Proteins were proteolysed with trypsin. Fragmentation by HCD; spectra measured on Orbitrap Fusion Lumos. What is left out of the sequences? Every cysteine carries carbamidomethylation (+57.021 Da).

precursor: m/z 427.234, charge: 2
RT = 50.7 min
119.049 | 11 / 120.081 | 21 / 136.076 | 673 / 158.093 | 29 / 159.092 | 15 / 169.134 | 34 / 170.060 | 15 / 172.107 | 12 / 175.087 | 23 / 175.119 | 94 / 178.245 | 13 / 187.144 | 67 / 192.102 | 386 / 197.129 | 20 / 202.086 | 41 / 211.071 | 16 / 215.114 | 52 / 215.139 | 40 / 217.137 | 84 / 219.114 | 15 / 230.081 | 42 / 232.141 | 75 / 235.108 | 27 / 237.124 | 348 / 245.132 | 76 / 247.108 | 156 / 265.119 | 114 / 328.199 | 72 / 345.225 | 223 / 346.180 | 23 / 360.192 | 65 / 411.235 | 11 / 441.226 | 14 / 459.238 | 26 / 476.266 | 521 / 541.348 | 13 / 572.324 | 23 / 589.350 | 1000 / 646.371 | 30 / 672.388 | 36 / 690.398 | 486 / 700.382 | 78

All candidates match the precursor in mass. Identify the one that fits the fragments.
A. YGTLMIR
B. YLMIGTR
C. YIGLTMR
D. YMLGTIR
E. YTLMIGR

Candidate E. Matches among the b and y ions: 2 for A, 2 for B, 2 for C, 2 for D and 7 for E.

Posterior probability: 99%
Fragment assignments: immonium Y (136.076), y(1)-NH3+ (158.093), y(1)+ (175.119), internal TL-CO (187.144), internal TL-H2O (197.129), y(2)-NH3+ (215.114), internal TL (215.139), internal LM-CO (217.137), y(2)+ (232.141), a(2)+ (237.124), internal LM (245.132), b(2)-H2O+ (247.108), b(2)+ (265.119), y(3)-NH3+ (328.199), y(3)+ (345.225), internal TLM (346.180), b(3)-H2O+ (360.192), y(4)-NH3+ (459.238), y(4)+ (476.266), y(5)-NH3+ (572.324), y(5)+ (589.350), y(6)-H2O+ (672.388), y(6)+ (690.398)